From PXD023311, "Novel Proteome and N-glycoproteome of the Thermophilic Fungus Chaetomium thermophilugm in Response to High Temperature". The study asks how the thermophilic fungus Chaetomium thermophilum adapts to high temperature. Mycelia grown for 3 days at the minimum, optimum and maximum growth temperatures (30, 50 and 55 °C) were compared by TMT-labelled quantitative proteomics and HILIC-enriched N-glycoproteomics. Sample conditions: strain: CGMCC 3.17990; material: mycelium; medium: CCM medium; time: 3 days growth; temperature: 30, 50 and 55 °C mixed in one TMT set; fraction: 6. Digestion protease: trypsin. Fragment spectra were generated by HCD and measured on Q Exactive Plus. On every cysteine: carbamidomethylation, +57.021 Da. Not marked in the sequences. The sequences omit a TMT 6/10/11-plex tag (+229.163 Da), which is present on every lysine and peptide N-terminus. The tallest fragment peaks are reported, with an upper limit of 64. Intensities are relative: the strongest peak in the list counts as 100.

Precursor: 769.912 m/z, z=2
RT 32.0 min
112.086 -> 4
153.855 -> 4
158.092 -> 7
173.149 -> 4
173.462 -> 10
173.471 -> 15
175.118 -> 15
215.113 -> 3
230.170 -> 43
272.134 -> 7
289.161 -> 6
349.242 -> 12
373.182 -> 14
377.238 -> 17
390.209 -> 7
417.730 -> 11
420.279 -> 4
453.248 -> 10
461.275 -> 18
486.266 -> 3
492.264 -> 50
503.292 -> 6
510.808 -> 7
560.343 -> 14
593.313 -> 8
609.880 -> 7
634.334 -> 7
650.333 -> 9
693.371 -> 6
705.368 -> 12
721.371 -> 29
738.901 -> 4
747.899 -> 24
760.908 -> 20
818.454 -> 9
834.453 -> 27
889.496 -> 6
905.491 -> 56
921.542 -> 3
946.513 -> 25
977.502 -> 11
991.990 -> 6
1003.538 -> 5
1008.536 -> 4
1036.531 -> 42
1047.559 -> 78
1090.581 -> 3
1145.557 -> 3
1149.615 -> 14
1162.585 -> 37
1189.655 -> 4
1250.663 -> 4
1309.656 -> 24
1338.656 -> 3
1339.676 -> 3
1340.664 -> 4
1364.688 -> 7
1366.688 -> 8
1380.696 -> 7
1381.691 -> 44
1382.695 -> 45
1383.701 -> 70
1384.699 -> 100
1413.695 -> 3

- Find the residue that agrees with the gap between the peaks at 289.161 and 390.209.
  A gap of 101.048 fits threonine (T), residue mass 101.048.

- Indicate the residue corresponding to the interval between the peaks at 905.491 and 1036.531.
  The separation is 131.040, consistent with methionine (M) at residue mass 131.040.

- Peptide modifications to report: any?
  No.

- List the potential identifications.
  FDTGALAMITGGR (prob. 99%)

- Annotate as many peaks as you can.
  Imm-R-NH3: 112.086
y1-NH3: 158.092
y1: 175.118
y2-NH3: 215.113
intact tag: 230.170
y3-NH3: 272.134
y3: 289.161
a1: 349.242
y4-NH3: 373.182
b1: 377.238
y4: 390.209
y5-NH3: 486.266
b2: 492.264
y5: 503.292
b3: 593.313
y6: 634.334
b4: 650.333
a5: 693.371
y7: 705.368
b5: 721.371
precursor-H2O^2: 760.908
y8: 818.454
b6: 834.453
y9: 889.496
b7: 905.491
y10: 946.513
a8: 1008.536
b8: 1036.531
y11: 1047.559
y12-NH3: 1145.557
b9: 1149.615
y12: 1162.585
b10: 1250.663

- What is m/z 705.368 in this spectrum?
  m/z: 705.368 | Ion: y7 | Description: the last 7 residues (AMITGGR), charge 1+

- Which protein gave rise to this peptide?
  40S ribosomal protein S4 (CTHT_0012920, G0S1A6, Chaetomium thermophilum), residues 175 to 187.